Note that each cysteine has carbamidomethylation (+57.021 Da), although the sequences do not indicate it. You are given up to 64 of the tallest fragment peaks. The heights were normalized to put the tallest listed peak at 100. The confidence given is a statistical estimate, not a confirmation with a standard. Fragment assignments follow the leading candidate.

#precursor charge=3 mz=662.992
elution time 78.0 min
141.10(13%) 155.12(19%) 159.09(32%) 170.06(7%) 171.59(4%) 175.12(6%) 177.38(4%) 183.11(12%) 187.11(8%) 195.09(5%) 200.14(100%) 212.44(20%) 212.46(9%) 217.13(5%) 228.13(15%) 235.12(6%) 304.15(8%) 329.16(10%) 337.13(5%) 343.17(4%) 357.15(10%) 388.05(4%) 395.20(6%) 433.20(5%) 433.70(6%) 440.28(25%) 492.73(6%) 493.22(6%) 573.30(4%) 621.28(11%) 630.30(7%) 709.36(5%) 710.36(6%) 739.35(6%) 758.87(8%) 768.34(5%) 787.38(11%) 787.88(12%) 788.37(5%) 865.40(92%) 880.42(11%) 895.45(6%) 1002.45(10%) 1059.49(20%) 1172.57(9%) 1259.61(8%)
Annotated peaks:
- a(2), 200.14
- y(8), 865.40
- immonium W, 159.09
- y(10), 1059.49
- b(2), 228.13
- y(16)++ 13C, 787.88
- y(16)++, 787.38
- y(6), 621.28
- y(17)++, 880.42
- y(9), 1002.45
- y(11), 1172.57
- y(12), 1259.61
- y(15)++, 758.87
- y(12)++, 630.30
- y(4), 493.22
- b(7)-H2O, 710.36
- int(SLGH), 395.20
- y(9)-H2O++, 492.73
- int(HP), 235.12
- y(1), 175.12
- y(7), 768.34
- y(8)++, 433.20
- int(GH), 195.09
Hits: {"NIWGGSLSLGHPFGATGCR": "99%"}
Intensity explained: 66%; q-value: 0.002; Species: Mus musculus; Observed mass: 1985.954 Da; Order not shown by the fragments: N1-I2, G5-L7, G14-A15, T16-C18

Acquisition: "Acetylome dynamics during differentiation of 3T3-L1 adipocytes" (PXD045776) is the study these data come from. Material from Mus musculus was analysed. Recorded for this sample: strain: 3T3-L1; material: differentiating adipocyte cells; extract: acetyl-lysine peptide immunoaffinity enrichment. The digestion used trypsin. MS used: Q Exactive HF.